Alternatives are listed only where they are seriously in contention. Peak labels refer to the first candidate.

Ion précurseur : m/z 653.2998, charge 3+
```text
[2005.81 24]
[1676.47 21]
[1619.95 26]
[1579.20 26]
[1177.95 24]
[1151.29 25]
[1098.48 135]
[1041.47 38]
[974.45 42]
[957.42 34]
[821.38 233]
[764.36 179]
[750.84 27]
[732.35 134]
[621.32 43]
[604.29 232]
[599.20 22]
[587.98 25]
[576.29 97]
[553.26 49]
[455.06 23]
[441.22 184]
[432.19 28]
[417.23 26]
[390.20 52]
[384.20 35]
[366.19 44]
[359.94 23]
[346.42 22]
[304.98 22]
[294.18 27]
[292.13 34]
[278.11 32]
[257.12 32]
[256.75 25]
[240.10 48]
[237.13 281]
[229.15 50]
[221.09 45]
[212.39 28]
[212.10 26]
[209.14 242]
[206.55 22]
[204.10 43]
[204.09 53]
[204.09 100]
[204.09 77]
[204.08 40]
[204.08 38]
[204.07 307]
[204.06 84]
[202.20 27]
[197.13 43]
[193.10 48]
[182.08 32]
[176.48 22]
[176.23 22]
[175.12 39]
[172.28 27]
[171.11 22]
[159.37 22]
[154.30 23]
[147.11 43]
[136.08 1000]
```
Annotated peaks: 136.08: immonium Y, 147.11: y1, 193.10: internal GY-CO, 209.14: a2, 212.10: internal PN, 221.09: internal GY, 237.13: b2, 257.12: internal QQ, 278.11: internal NY, 292.13: internal YQ, 366.19: b3-H2O, 384.20: b3, 390.20: y3, 432.19: internal YGPN, 441.22: b4, 553.26: y4, 576.29: a5, 604.29: b5, 732.35: b6, 764.36: y6, 821.38: y7, 957.42: b9-NH3, 974.45: b9, 1041.47: y9, 1098.48: y10
Potential peptides:
* HVFGYQQGGYGPNYNEK, probability 99%
Modified residues: none
Calculated mass: 1956.8755 Da
Precursor mass error: +1.1 ppm
Precursor neutral mass: 1956.878 Da

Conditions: The proteins were cleaved with trypsin. Acquisition instrument: Q Exactive.